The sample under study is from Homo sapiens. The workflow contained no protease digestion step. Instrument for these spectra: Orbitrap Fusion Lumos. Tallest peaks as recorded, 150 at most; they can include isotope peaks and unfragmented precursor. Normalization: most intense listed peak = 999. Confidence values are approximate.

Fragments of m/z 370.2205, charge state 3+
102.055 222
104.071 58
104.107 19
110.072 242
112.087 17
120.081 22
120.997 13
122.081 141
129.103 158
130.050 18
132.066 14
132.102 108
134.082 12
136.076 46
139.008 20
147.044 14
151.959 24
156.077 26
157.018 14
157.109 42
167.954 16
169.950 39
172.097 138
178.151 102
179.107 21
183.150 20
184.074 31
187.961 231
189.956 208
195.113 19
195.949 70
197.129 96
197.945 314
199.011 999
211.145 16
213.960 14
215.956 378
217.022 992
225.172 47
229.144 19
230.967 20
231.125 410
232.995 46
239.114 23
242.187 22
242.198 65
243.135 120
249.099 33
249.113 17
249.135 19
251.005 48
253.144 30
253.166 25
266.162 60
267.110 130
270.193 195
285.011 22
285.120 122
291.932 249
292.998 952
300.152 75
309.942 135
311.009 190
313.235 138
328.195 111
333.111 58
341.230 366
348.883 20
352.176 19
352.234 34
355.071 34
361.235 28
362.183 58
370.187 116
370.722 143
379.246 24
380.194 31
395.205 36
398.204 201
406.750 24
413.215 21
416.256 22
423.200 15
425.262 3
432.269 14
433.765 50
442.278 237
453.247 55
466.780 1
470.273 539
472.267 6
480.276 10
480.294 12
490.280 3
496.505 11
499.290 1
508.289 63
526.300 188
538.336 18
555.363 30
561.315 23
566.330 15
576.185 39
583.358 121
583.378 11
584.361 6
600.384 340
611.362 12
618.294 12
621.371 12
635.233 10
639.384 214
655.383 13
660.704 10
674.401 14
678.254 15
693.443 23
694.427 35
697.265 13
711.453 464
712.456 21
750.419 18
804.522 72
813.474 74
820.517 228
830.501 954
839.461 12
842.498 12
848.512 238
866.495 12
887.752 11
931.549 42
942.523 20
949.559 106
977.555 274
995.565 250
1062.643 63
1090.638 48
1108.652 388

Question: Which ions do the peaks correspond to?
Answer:
102.055	E immonium
110.072	H immonium
112.087	R-NH3 immonium
132.102	y1
242.198	a2
243.135	y2-H2O
253.166	b2-NH3
270.193	b2
313.235	a3
341.230	b3
379.246	int LKH
380.194	y3-H2O
395.205	int KHE
398.204	y3
442.278	a4
453.247	b4-NH3
470.273	b4
480.276	b8-H2O^2+
508.289	y4-H2O
526.300	y4
555.363	a5
566.330	b5-NH3
583.358	b5
584.361	b5 M+1
621.371	y5-H2O
639.384	y5
693.443	b6-H2O
694.427	b6-NH3
711.453	b6
712.456	b6 M+1
750.419	y6-H2O
820.517	a7
830.501	b7-H2O
839.461	y7
848.512	b7
949.559	a8
977.555	b8
1108.652	prec

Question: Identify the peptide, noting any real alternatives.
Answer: RLAELKHEL
Confidence in the match: 99%

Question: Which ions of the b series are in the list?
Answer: b2, b3, b4, b5, b6, b7 and b8.

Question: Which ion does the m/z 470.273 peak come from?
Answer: The ion b4 accounts for m/z 470.273: the first 4 residues (RLAE), charge 1+.